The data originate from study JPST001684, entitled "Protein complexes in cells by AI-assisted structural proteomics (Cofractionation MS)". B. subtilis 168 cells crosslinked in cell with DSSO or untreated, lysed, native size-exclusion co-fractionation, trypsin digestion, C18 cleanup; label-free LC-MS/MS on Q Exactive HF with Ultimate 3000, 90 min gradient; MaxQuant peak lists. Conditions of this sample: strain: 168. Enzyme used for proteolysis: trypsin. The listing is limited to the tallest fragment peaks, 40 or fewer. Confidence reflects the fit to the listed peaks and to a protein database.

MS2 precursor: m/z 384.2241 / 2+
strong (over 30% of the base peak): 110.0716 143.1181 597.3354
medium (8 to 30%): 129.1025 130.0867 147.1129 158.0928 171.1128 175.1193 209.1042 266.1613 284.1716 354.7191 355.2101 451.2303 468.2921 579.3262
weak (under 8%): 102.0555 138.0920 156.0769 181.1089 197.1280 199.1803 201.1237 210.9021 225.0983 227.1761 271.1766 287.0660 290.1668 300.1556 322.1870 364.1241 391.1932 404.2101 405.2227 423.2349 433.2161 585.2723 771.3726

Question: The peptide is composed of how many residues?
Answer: The peptide is 7 residues long.

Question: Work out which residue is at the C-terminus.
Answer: Lysine, i.e. K.

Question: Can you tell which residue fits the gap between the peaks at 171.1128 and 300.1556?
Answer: With a residue mass of 129.0426, glutamate (E) matches the gap of 129.0428.

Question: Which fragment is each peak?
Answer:
147.1129: y1
284.1716: y2
355.2101: y3
468.2921: y4
597.3354: y5
171.1128: b2
300.1556: b3
129.1025: y1-H2O
130.0867: y1-NH3
266.1613: y2-H2O
579.3262: y5-H2O
290.1668: y5-H2O^2+
143.1181: a2
181.1089: internal AH-CO
209.1042: internal AH
322.1870: internal IAH
451.2303: internal EIAH
102.0555: imm. E
110.0716: imm. H

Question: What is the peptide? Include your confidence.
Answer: AVEIAHK (prob. 99%)

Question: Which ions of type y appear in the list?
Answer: y1, y2, y3, y4 and y5.

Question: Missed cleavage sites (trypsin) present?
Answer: No site was missed.

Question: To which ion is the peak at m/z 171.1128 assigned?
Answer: The peak at m/z 171.1128 is assigned to b2, which represents the first 2 residues (AV), charge 1+.